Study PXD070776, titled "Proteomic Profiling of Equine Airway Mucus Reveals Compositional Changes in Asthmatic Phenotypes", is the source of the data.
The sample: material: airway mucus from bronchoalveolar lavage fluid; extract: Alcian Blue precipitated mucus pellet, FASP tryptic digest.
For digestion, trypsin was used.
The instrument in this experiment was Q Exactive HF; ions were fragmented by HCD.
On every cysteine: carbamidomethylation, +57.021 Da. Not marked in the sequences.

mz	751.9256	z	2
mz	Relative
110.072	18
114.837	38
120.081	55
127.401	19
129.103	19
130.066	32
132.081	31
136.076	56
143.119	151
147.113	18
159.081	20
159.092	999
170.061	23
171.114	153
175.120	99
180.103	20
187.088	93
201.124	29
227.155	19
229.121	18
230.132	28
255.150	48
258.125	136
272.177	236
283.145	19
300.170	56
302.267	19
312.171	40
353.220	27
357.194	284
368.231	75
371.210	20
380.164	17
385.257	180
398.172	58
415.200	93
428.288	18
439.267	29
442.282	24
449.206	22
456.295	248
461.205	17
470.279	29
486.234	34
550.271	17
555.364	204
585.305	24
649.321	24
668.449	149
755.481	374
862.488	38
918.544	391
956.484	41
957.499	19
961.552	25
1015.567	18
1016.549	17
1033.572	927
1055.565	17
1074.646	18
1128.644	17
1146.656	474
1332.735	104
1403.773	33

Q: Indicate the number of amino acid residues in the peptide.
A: Its length is 13 residues.

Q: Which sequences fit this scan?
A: VAWIDYSLVAPLR
Assignment confidence: secure, 99%

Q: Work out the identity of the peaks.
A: 175.12 y1; 385.26 y3; 456.30 y4; 555.36 y5; 668.45 y6; 755.48 y7; 918.54 y8; 1033.57 y9; 1146.66 y10; 1332.74 y11; 1403.77 y12; 171.11 b2; 357.19 b3; 470.28 b4; 585.31 b5; 368.23 y3-17; 439.27 y4-17; 1015.57 y9-18; 1016.55 y9-17; 1128.64 y10-18; 143.12 a2; 442.28 a4; 201.12 SL internal; 229.12 ID internal; 230.13 AW-28 internal; 258.13 AW internal; 272.18 WI-28 internal; 300.17 WI internal; 371.21 AWI internal; 415.20 WID internal; 486.23 AWID internal; 136.08 Imm-Y; 159.09 Imm-W

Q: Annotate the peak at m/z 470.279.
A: Identity of m/z 470.279: b4 - the first 4 residues (VAWI), charge 1+.

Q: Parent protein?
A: Bactericidal permeability-increasing protein (BPI, A0A3Q2KYS2), residues 229 to 241.

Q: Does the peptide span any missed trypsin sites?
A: Zero missed sites.

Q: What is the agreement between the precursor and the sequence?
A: Error in ppm: +4.9 (calculated m/z 751.9219).